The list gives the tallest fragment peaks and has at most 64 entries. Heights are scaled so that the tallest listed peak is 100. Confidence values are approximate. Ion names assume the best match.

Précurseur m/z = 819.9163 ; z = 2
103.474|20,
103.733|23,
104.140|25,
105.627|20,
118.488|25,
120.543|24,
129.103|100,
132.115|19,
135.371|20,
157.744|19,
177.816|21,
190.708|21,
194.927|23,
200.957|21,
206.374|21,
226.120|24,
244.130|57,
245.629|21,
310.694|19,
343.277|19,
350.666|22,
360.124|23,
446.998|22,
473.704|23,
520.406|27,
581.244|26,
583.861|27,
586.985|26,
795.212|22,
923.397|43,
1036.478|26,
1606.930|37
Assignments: 581.244 -> y4, 923.397 -> y7, 1036.478 -> y8, 244.130 -> b2, 129.103 -> y1-H2O, 226.120 -> b2-H2O
Assignment: DKLFVINEVC[Propionamide]EMK
Probability correct: 0.35
Neutral mass: 1637.818 Da

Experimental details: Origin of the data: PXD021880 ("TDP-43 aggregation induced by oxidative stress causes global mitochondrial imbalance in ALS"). Origin (species): Mus musculus. Proteolysis: trypsin. Recorded on Q Exactive HF. Peaks come from MaxQuant's processed lists, in which most multiply charged fragments are given as 1+.